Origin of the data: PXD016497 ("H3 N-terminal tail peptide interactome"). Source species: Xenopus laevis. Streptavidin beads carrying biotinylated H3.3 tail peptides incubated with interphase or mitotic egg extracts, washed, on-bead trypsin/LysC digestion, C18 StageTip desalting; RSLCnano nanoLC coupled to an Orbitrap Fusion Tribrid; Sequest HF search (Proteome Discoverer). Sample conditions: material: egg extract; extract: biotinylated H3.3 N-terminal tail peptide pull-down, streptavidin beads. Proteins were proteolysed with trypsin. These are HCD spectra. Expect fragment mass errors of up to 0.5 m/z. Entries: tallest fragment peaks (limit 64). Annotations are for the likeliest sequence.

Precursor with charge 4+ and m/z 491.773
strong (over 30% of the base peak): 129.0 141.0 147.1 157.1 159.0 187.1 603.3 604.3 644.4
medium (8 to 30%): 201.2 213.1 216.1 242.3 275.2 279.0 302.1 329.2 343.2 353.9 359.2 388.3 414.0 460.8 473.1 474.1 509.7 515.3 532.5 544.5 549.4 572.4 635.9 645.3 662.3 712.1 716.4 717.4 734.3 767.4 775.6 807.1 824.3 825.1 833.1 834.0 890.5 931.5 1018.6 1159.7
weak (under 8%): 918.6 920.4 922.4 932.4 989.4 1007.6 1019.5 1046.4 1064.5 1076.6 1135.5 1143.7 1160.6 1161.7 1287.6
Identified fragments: 129.0 y1-H2O, 603.3 y5, 644.4 y11²⁺, 147.1 y1, 833.1 y14²⁺, 716.4 y6, 460.8 b8²⁺, 275.2 y2, 775.6 y13²⁺, 931.5 y8, 388.3 y3, 1159.7 y10, 932.4 y8+i, 920.4 b8, 1160.6 y10+i, 1287.6 y11
Peptide: IGEDYVKDLSQLSQLKK - 0.99
Backbone bonds with an ion: 11 of 16; From protein: Alpha-1,4 glucan phosphorylase (XELAEV_18041207mg, A0A974H5A8); Residues: 508-524; Taxon: Xenopus laevis